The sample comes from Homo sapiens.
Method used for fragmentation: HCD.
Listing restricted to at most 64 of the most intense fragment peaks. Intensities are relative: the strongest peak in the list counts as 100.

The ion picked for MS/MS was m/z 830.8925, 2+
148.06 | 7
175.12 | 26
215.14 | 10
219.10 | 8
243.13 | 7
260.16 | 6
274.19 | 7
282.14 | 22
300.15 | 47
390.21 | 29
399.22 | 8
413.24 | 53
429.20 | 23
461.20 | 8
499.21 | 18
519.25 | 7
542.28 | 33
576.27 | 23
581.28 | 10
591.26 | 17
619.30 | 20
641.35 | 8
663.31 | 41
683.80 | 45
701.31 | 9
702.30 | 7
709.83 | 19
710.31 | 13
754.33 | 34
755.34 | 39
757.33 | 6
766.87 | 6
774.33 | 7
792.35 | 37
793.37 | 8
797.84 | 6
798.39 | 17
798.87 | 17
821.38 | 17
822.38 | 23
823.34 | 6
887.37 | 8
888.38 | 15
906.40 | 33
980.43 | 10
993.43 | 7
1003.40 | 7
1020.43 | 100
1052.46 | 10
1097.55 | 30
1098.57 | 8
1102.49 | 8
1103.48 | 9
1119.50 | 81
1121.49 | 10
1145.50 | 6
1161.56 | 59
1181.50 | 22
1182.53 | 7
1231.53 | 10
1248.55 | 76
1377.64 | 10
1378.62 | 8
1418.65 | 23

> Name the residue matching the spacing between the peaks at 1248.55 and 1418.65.
Peak-to-peak difference 170.10; matches lysine (K) with acetylation, residue mass 170.11.

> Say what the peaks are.
| m/z | ion |
|---|---|
| 175.12 | y1 +R |
| 390.21 | y3 +SQ |
| 519.25 | y4 +E |
| 576.27 | y5 +G |
| 663.31 | y6 +S |
| 792.35 | y7 +E |
| 906.40 | y8 +N |
| 1020.43 | y9 +N |
| 1119.50 | y10 +V |
| 1248.55 | y11 +E |
| 1418.65 | y12 +K(+42.01) |
| 709.83 | y12++ |
| 243.13 | b2 +IE |
| 413.24 | b3 +K(+42.01) |
| 542.28 | b4 +E |
| 641.35 | b5 +V |
| 774.33 | y7-H2O |
| 888.38 | y8-H2O |
| 1003.40 | y9-NH3 |
| 1231.53 | y11-NH3 |
| 701.31 | y12-NH3++ |
| 215.14 | a2 |
| 822.38 | p-NH3++ |
| 282.14 | internal EK(+42.01)-H2O |
| 300.15 | internal EK(+42.01) |
| 399.22 | internal K(+42.01)EV |
| 429.20 | internal EK(+42.01)E |

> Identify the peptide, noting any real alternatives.
IEK(+42.01)EVNNESGESQR - 0.85; else (+42.01)-IEKEVNNESGESQR - 0.10

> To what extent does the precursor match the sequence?
Error in ppm: +0.3 (calculated m/z 830.8923).

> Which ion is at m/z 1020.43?
The peak at m/z 1020.43 is assigned to y9, which represents the last 9 residues (NNESGESQR), charge 1+.